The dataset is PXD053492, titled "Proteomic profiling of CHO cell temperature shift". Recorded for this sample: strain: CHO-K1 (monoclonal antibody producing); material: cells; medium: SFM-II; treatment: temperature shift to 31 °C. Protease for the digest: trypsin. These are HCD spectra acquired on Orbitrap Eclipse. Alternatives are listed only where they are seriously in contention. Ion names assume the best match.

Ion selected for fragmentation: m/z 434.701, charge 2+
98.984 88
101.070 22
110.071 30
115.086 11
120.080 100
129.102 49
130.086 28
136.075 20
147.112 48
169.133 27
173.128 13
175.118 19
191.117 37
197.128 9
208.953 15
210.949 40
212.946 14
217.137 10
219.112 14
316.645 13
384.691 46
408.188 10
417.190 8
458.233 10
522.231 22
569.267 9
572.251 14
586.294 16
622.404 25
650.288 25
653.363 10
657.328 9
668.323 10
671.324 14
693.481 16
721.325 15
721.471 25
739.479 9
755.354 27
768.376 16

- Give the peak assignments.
  101.07 [Imm-Q], 120.08 [Imm-F], 175.12 [y1], 191.12 [a2], 219.11 [b2], 316.65 [y5-H2O++], 458.23 [y4-CH4SO], 522.23 [y4], 586.29 [y5-CH4SO], 650.29 [y5], 657.33 [y6-CH4SO], 721.33 [y6]

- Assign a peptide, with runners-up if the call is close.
  FAQAEM[Oxidation]R
Estimated confidence: 99%
Competing matches: n/a

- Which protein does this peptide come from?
  Leucine-rich PPR motif-containing protein, mitochondrial (Lrpprc, G3GV47), residues 506 to 512.

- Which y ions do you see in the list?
  y1, y4, y5 and y6.

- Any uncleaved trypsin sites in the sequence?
  No, none.